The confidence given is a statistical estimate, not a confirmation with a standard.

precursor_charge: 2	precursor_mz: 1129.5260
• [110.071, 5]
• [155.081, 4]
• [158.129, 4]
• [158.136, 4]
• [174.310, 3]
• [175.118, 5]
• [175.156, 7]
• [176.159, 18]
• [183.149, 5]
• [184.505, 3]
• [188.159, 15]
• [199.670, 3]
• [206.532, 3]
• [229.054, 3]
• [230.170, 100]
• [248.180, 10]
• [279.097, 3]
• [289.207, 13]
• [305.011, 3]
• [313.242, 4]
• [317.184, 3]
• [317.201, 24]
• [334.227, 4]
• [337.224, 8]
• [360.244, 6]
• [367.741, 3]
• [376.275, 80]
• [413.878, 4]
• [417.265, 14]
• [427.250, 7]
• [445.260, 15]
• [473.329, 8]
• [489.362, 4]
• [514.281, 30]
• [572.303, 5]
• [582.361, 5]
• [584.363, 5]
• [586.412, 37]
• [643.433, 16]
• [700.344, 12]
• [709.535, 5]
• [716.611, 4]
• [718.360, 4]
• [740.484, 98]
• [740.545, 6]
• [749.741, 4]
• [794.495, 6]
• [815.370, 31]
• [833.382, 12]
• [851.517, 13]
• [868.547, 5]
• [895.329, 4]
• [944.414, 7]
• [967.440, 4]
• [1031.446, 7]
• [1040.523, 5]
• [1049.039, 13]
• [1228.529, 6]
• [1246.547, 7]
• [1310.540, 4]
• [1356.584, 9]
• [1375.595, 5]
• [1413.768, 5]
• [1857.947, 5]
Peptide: [+229.1629]-SQSGEDES[+79.9663]M[+15.9949]NQPGPIK[+229.1629]
ID confidence: fair
Lower-ranked matches: [+229.1629]-SQS[+79.9663]GEDESM[+15.9949]NQPGPIK[+229.1629] (speculative)
Localization is not certain.
From protein: Peroxisomal ATPase PEX1 (PEX1, O43933)
Neutral mass: 2257.037 Da
Identified fragments (best match): int. PG at 155.081; tag ion at 230.170; a1 at 289.207; b1 at 317.201; y1 at 376.275; a2 at 417.265; b2-H2O at 427.250; b2 at 445.260; y2 at 489.362; b3-H2O at 514.281; y3 at 586.412; y4 at 643.433; b5-H2O at 700.344; b5 at 718.360; y5 at 740.484; b6-H2O at 815.370; b6 at 833.382; y6-NH3 at 851.517; y6 at 868.547; b7-H2O at 944.414; b8-H3PO4 at 1031.446

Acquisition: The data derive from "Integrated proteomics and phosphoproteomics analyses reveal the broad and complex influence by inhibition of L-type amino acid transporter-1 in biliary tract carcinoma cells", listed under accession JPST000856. organism=Homo sapiens. Conditions of this sample: strain: KKU-100; material: biliary tract cancer cells; extract: IMAC phosphopeptide enrichment. Digestion protease: trypsin. Spectrometer: Q Exactive.